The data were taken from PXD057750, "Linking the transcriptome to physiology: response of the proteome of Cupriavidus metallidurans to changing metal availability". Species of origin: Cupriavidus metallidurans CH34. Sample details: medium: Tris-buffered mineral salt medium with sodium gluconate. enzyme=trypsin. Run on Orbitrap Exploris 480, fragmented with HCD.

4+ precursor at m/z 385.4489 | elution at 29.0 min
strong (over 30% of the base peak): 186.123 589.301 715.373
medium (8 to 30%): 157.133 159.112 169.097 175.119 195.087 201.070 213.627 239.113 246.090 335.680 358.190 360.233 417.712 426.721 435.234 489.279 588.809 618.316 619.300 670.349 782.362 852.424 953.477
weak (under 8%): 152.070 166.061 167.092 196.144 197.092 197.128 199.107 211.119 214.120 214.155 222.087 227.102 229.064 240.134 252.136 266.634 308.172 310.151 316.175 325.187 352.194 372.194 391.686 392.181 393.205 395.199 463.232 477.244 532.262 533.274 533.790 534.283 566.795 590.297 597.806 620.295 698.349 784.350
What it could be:
1. MNVQLTHPEEK(cam)R 0.90
Modifications: carbamidomethylation on K11
Molecular formula: C64H107N21O21S
Calculated mass: 1537.7671 Da
Share of listed intensity explained: 59%
Cleavages seen: 10 of 11
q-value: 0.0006
Protein match: SoxAX cytochrome complex subunit A (soxA, Q1LHT4)
Fragment assignments: {"y5": 715.373, "internal-NV-CO": 186.123, "y9-NH3 2+": 589.301, "y5 2+": 358.190, "y1": 175.119, "y2": 360.233, "internal-TH": 239.113, "b2": 246.090, "y4": 618.316, "y6 2+": 426.721, "y3": 489.279, "y6": 852.424, "y9-H2O 2+": 588.809, "y7": 953.477, "y6-H2O 2+": 417.712, "internal-TH-CO": 211.119, "internal-NV": 214.120, "y5-NH3": 698.349, "internal-PE-CO": 199.107, "y8 2+": 533.790, "y7 2+": 477.244, "internal-LTH": 352.194, "internal-PE": 227.102, "b2-NH3": 229.064, "y9 2+": 597.806}